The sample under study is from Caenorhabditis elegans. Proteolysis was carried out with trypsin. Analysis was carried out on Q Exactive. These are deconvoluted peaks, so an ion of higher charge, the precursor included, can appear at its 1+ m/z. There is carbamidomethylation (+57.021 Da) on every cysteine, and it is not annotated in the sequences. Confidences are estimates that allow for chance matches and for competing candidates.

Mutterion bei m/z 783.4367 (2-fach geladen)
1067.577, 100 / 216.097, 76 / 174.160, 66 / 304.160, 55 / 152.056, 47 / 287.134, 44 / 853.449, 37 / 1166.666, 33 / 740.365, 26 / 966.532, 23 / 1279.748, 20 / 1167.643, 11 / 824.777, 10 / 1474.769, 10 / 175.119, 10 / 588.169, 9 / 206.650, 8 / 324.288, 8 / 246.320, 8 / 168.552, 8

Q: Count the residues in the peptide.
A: Its length is 14 residues.

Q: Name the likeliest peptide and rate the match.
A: NTALVTLIALHDER
Estimated probability: 99%

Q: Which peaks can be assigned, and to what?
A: 175.119 y1, 216.097 b2, 287.134 b3, 304.160 y2, 740.365 y6, 853.449 y7, 966.532 y8, 1067.577 y9

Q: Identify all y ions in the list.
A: y1, y2, y6, y7, y8 and y9.

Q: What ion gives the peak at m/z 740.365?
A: mz=740.365; ion=y6; description=the last 6 residues (ALHDER), charge 1+

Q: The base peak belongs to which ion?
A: It is y9 at m/z 1067.577: the last 9 residues (TLIALHDER), charge 1+.